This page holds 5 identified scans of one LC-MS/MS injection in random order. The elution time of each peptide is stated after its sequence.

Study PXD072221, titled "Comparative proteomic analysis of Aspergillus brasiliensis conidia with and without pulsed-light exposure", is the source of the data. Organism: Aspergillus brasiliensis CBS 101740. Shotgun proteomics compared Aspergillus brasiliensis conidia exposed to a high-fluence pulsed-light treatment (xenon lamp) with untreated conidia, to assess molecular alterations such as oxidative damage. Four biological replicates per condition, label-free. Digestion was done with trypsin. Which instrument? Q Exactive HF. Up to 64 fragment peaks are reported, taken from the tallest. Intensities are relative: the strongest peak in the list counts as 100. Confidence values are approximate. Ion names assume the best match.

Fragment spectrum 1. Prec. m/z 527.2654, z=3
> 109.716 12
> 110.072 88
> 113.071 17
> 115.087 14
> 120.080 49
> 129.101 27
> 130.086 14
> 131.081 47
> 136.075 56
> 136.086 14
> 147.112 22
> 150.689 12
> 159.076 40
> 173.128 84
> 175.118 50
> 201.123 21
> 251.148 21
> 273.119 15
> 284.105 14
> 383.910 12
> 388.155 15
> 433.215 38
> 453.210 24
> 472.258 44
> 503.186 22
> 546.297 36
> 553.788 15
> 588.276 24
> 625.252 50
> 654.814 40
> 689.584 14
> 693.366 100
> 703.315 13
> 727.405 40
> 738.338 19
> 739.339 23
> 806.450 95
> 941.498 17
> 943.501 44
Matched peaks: H immonium (110.072) | F immonium (120.080) | a2 (131.081) | Y immonium (136.075) | b2 (159.076) | SL-CO internal (173.128) | y1 (175.118) | SL internal (201.123) | HL internal (251.148) | y4 (433.215) | y8^2 (472.258) | DSYH internal (503.186) | y5 (546.297) | y9^2 (553.788) | y11^2 (654.814) | y6 (693.366) | y7 (806.450) | y8 (943.501)
Candidates, best first:
- ASLDSYHLFINGSR (confident)
Elution time: 52.2 minutes

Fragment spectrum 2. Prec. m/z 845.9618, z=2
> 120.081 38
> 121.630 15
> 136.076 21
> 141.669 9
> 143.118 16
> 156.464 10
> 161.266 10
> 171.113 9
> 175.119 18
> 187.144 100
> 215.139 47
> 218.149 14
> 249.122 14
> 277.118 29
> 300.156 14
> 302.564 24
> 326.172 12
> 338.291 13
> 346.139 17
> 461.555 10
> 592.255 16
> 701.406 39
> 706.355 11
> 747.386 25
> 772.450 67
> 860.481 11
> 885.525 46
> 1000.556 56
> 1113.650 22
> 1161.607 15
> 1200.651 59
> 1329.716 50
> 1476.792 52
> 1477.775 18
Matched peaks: F immonium (120.081) | y1 (175.119) | a2 (187.144) | b2 (215.139) | FE-CO internal (249.122) | FE internal (277.118) | DIA internal (300.156) | y5 (701.406) | y6 (772.450) | y7 (885.525) | y8 (1000.556) | y9 (1113.650) | y10 (1200.651) | y11 (1329.716) | y12 (1476.792)
Candidates, best first:
- TIFESLDIAWNLLR (confident)
Elution time: 89.4 minutes

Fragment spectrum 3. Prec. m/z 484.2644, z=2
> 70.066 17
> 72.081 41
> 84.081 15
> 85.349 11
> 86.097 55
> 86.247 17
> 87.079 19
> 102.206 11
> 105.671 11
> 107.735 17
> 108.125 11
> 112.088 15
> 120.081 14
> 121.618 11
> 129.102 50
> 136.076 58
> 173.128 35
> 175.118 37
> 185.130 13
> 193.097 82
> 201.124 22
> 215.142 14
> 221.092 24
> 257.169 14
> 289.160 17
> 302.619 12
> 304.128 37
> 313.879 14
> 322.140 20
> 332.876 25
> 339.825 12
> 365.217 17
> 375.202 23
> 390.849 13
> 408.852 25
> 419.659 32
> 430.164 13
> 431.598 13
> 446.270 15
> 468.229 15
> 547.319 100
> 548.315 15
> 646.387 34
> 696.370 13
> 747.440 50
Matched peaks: V immonium (72.081) | R-NH3 immonium (112.088) | Y immonium (136.076) | TV-CO internal (173.128) | y1 (175.118) | a2 (193.097) | TV internal (201.124) | b2 (221.092) | b3-H2O (304.128) | b3 (322.140) | y7-H2O^2 (365.217) | y4 (446.270) | y5 (547.319) | y6 (646.387) | y7 (747.440)
Candidates, best first:
- GYTVTATVR (confident)
Elution time: 23.2 minutes

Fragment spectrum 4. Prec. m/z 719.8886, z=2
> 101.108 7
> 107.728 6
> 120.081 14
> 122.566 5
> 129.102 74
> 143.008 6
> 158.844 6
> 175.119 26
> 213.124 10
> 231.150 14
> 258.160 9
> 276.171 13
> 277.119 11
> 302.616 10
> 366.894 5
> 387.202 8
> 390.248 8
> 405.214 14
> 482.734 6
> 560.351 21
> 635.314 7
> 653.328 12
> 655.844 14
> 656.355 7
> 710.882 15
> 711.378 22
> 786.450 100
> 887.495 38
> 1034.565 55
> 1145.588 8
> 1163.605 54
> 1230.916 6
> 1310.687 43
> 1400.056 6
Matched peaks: a1 (101.108) | F immonium (120.081) | y1 (175.119) | b2-H2O (258.160) | b2 (276.171) | FE internal (277.119) | b3-H2O (387.202) | y3 (390.248) | b3 (405.214) | y5 (560.351) | b5-H2O (635.314) | b5 (653.328) | y11^2 (655.844) | p-H2O^2 (710.882) | p-NH3^2 (711.378) | y7 (786.450) | y8 (887.495) | y9 (1034.565) | y10-H2O (1145.588) | y10 (1163.605) | y11 (1310.687)
Candidates, best first:
- KFEFTPEGISKR (confident)
Elution time: 29.8 minutes

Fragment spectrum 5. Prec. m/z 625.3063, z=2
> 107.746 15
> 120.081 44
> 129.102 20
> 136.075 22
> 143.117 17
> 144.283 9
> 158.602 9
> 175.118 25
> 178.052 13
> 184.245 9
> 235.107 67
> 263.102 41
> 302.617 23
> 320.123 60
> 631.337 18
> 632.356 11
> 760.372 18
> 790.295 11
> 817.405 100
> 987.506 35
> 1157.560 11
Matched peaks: F immonium (120.081) | y1 (175.118) | a2 (235.107) | b2 (263.102) | b3 (320.123) | y5 (631.337) | y6 (760.372) | y7 (817.405) | y9 (987.506)
Candidates, best first:
- DFGLGEEEVVR (confident)
Elution time: 57.4 minutes